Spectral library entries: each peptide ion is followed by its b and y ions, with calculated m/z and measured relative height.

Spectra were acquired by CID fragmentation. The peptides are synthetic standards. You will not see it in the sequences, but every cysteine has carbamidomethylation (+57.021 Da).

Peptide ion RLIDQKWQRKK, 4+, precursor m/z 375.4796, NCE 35
138.108 2 y2++
147.113 34 y1
187.127 4 y4+++
192.142 1 b3++
216.158 6 y3++
249.154 4 y5+++
252.157 1 b6+++
270.192 125 b2
275.208 9 y2
280.187 12 y4++
291.852 38 y6+++
314.184 18 b7+++
334.538 671 y7+++
356.870 65 b8+++
383.277 75 b3
410.575 92 y9+++
431.309 10 y3
437.275 122 y6++
448.270 189 y10+++
451.602 264 b10+++
470.772 27 b7++
498.303 999 b4
501.304 36 y7++
534.801 16 b8++
558.817 110 y8++
626.362 22 b5
671.901 3 y10++
745.447 5 y5
754.457 4 b6

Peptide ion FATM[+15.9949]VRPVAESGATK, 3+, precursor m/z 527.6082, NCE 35
147.113 1 y1
160.102 1 y3++
188.613 8 y4++
219.113 377 b2
232.129 24 y5++
248.160 31 y2
296.650 11 y6++
319.198 13 y3
320.160 88 b3
332.169 30 y7++
376.219 53 y4
459.747 88 b8++
463.251 206 y5
467.196 94 b4
495.266 145 b9++
508.280 719 y10++
557.814 917 y11++
559.787 57 b10++
566.264 59 b5
592.294 131 y6
603.303 23 b11++
631.332 664 y12++
631.814 705 b12++
663.331 232 y7
667.332 41 b13++
717.375 999 y14++
717.856 999 b14++
722.365 138 b6
762.399 33 y8
819.418 4 b7
859.452 327 y9
918.487 9 b8
989.524 4 b9
1015.553 1 y10
1114.621 1 y11
1118.566 1 b10
1333.657 1 b13

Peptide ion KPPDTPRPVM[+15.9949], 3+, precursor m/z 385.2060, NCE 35
113.581 1 b2++
162.108 1 b3++
166.053 151 y1
226.155 13 b2
259.641 4 y4++
265.122 4 y2
270.145 64 b5++
308.168 158 y5++
318.671 4 b6++
323.208 9 b3
358.692 215 y6++
362.174 72 y3
396.722 227 b7++
416.205 5 y7++
438.235 206 b4
445.248 8 b8++
464.731 13 y8++
494.782 999 b9++
513.258 30 y9++
518.276 16 y4
539.282 52 b5
615.328 79 y5
636.335 1 b6
716.376 1 y6
792.436 3 b7
831.403 1 y7
928.456 1 y8

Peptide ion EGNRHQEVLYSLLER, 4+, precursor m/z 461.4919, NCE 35
152.584 3 y2++
175.119 32 y1
187.071 5 b2
209.126 106 y3++
229.111 3 b4++
241.449 6 b6+++
265.668 103 y4++
284.463 2 b7+++
297.641 8 b5++
301.114 7 b3
304.162 327 y2
309.184 64 y5++
317.486 1 b8+++
355.181 9 b9+++
361.670 39 b6++
390.716 33 y6++
409.535 49 b10+++
417.246 999 y3
426.191 222 b7++
438.546 192 b11+++
447.258 36 y7++
457.215 4 b4
462.917 3 y11+++
475.726 39 b8++
476.241 146 b12+++
513.935 327 b13+++
514.951 25 y12+++
530.330 119 y4
532.268 187 b9++
552.965 15 y13+++
556.950 30 b14+++
561.314 16 y9++
571.973 6 y14+++
594.274 21 b5
613.799 377 b10++
617.362 76 y5
625.343 12 y10++
657.315 824 b11++
713.857 343 b12++
722.333 21 b6
770.399 3 b13++
780.425 3 y6
851.375 6 b7
950.444 1 b8
1063.528 2 b9
1226.591 1 b10

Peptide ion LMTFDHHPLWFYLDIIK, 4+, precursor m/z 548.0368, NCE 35
187.144 7 y3++
245.132 20 b2
260.197 22 y2
301.200 70 y5++
327.153 3 b8+++
346.180 11 b3
373.171 58 b6++
373.281 58 y3
382.731 48 y6++
426.874 19 b10+++
441.700 15 b7++
456.265 33 y7++
475.897 38 b11+++
482.271 24 y11+++
488.308 482 y4
490.226 37 b8++
493.248 8 b4
527.957 11 y12+++
530.252 317 b12+++
566.300 11 y13+++
567.946 21 b13+++
601.392 433 y5
605.847 6 y9++
606.289 6 b14+++
608.275 13 b5
615.323 2 y14+++
639.808 41 b10++
643.983 21 b15+++
649.005 88 y15+++
654.374 5 y10++
681.678 20 b16+++
692.685 46 y16+++
713.342 999 b11++
745.334 5 b6
764.455 109 y6
791.432 6 y12++
794.874 732 b12++
851.416 42 b13++
882.393 7 b7
908.929 25 b14++
911.524 13 y7
922.480 5 y14++
965.471 23 b15++
979.445 2 b8
1092.530 1 b9
1097.603 2 y8
1307.740 1 y10

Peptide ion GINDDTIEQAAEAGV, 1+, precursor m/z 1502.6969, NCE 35
446.225 2 y5
515.210 6 b5
517.262 3 y6
616.257 10 b6
645.320 46 y7
729.341 46 b7
774.363 50 y8
858.384 71 b8
887.447 29 y9
986.443 130 b9
988.495 16 y10
1057.480 234 b10
1103.521 4 y11
1128.517 248 b11
1257.559 454 b12
1328.596 999 b13
1332.591 55 y13
1385.618 277 b14

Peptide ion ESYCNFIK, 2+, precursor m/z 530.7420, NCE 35
217.082 11 b2
260.197 191 y2
261.158 25 y4++
341.173 28 y5++
380.145 22 b3
407.265 158 y3
422.705 150 y6++
466.221 24 y7++
521.308 999 y4
540.176 4 b4
654.219 8 b5
681.339 180 y5
801.287 19 b6
844.402 53 y6
914.371 24 b7
931.434 8 y7

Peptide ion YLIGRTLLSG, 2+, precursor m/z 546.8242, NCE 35
163.071 107 y2
276.155 95 y3
277.155 503 b2
302.184 13 b5++
389.239 25 y4
390.239 108 b3
408.751 370 y8++
409.250 370 b7++
447.260 15 b4
465.792 290 b8++
490.287 25 y5
509.308 398 b9++
603.361 47 b5
646.388 30 y6
703.410 466 y7
704.409 156 b6
816.494 999 y8
817.493 646 b7
929.578 28 y9
930.577 630 b8

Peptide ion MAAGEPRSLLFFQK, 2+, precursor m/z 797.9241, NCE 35
274.122 47 b3
275.171 72 y2
331.143 23 b4
357.174 31 b7++
422.240 228 y3
457.232 19 b9++
460.186 101 b5
513.774 56 b10++
557.239 12 b6
568.335 402 y9++
569.308 346 y4
587.308 146 b11++
632.856 40 y10++
660.842 112 b12++
661.367 227 y11++
682.392 160 y5
696.885 466 y12++
713.340 121 b7
724.871 122 b13++
732.404 216 y13++
800.372 14 b8
882.508 112 y7
913.456 213 b9
1026.540 760 b10
1038.609 41 y8
1135.662 730 y9
1173.609 999 b11
1264.705 12 y10
1320.677 758 b12
1321.726 499 y11
1392.763 63 y12
1448.735 450 b13
1463.801 14 y13

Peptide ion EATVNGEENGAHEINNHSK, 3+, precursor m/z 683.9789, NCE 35
201.087 5 b2
234.145 2 y2
243.127 1 y4++
300.148 3 y5++
302.135 8 b3
371.204 2 y3
401.203 8 b4
421.212 4 y7++
485.247 4 y4
489.741 16 y8++
515.246 10 b5
525.260 4 y9++
553.771 27 y10++
572.267 6 b6
599.290 20 y5
669.781 6 b13++
701.310 1 b7
712.374 8 y6
726.323 1 b14++
739.835 57 y13++
768.345 404 y14++
783.345 1 b15++
825.367 999 y15++
840.366 3 b16++
841.416 7 y7
874.901 135 y16++
925.425 143 y17++
944.396 5 b9
952.412 7 b18++
960.943 2 y18++
978.475 3 y8
1001.417 1 b10
1049.512 1 y9
1072.454 1 b11
1106.534 4 y10
1209.513 1 b12
1220.577 3 y11
1565.683 1 b15

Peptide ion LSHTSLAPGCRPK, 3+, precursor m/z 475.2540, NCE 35
147.113 3 y1
169.595 3 b3++
201.123 35 b2
220.119 2 b4++
244.166 13 y2
280.652 9 y4++
309.163 2 y5++
320.177 34 b6++
338.182 48 b3
355.695 17 b7++
357.689 999 y6++
393.208 72 y7++
400.267 19 y3
404.222 17 b8++
432.732 21 b9++
439.230 58 b4
449.750 37 y8++
493.266 58 y9++
526.262 20 b5
543.790 214 y10++
560.297 33 y4
590.798 25 b11++
612.319 263 y11++
617.319 84 y5
639.325 71 b12++
639.346 71 b6
655.835 115 y12++
710.383 239 b7
714.372 316 y6
785.409 17 y7
807.436 2 b8
864.457 1 b9
898.493 2 y8
985.525 2 y9
1086.572 1 y10

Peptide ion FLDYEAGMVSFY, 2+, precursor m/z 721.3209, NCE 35
261.160 13 b2
329.150 234 y2
376.187 56 b3
416.182 400 y3
515.250 436 y4
539.250 84 b4
646.291 126 y5
668.293 318 b5
703.312 590 y6
739.330 228 b6
774.349 369 y7
796.351 98 b7
903.392 122 y8
927.392 604 b8
1026.460 999 b9
1066.455 26 y9
1113.492 179 b10
1181.482 7 y10
1260.561 198 b11